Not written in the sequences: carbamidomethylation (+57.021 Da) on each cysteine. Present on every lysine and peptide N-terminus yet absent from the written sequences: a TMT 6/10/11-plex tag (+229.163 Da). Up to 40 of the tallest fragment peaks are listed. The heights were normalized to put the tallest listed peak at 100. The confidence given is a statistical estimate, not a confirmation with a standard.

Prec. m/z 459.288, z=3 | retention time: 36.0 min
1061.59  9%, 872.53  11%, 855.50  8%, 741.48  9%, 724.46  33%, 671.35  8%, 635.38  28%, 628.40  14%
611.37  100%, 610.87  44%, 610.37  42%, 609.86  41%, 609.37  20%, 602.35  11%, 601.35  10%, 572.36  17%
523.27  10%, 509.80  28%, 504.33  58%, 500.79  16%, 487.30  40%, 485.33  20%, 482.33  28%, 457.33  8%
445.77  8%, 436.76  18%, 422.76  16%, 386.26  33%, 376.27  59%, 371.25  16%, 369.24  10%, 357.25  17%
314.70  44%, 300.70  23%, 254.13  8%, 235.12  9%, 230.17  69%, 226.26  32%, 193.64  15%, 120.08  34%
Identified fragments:
376.27  y1
504.33  y2
635.38  y3
193.64  b1 2+
628.40  b3
314.70  b3 2+
741.48  b4
371.25  b4 2+
872.53  b5
436.76  b5 2+
500.79  b6 2+
487.30  y2-NH3
482.33  b2-NH3
611.37  b3-NH3
724.46  b4-NH3
855.50  b5-NH3
230.17  whole tag
Assignment: RLELMQK
Assignment confidence: confident
Not ruled out: nothing close
Mods: only the fixed ones; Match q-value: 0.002; Source protein: Intersectin-2 (ITSN2, Q9NZM3); Protein's organism: Homo sapiens; Observed mass: 1374.842 Da

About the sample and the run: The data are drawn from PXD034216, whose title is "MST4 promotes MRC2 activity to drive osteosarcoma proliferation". Organism(s): Homo sapiens. The sample was digested using trypsin. MS2 spectra: HCD, acquired on Orbitrap Fusion.